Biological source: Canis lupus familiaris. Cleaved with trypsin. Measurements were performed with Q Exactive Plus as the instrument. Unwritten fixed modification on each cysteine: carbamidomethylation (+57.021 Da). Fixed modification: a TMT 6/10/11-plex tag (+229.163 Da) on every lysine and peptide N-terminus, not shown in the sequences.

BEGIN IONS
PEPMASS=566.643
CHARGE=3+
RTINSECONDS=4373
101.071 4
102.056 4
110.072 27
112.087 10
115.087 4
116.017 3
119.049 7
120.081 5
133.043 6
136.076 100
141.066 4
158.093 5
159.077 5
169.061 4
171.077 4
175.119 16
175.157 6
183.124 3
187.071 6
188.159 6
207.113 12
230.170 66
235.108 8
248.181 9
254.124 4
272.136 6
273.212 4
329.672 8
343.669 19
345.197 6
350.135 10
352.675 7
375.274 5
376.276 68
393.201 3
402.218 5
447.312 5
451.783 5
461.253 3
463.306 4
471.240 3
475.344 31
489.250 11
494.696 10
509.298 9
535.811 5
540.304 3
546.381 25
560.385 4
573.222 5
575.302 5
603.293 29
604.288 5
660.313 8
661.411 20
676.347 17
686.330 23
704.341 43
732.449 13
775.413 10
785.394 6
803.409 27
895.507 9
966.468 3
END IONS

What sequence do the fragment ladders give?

A neutral mass of 1696.907 Da follows from the precursor at m/z 566.643 with charge 3+.

y ions, from the C-terminus, starting at water plus a proton (19.018):
y1 376.276: +357.258 = K(+229.16)
y2 475.344: +99.068 = V
y3 546.381: +71.037 = A
y4 661.411: +115.030 = D
y5 732.449: +71.038 = A
y6 895.507: +163.058 = Y
Remaining mass between the last y ion and MH+: 802.41 = residues left unassigned

The b series goes from the N-terminus, and its starting value is a proton (1.007):
b1 345.197: +344.190 = D with the terminal +229.16
b2 402.218: +57.021 = G

Given the precursor mass, the b ion at 402.218 and the y ion at 895.507 break bonds that are 401.20 apart: residues left unassigned

That gives DG(401.20 Da)YADAVK; these steps do not settle the rest.

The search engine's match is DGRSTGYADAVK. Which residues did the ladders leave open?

RSTG weighs 401.202, for the gap of 401.20.
Calculated mass 1696.915 Da; observed 1696.907 Da.

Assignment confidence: 90%
Ions assigned:
| m/z | ion |
|---|---|
| 376.276 | y1 |
| 475.344 | y2 |
| 546.381 | y3 |
| 661.411 | y4 |
| 732.449 | y5 |
| 895.507 | y6 |
| 345.197 | b1 |
| 402.218 | b2 |
| 540.304 | b3-H2O |
| 603.293 | b10-H2O²⁺ |
| 141.066 | internal TG-H2O |
| 159.077 | internal TG |
| 187.071 | internal AD |
| 207.113 | internal YA-CO |
| 235.108 | internal YA |
| 350.135 | internal YAD |
| 112.087 | immonium R-NH3 |
| 136.076 | immonium Y |
| 230.170 | whole tag |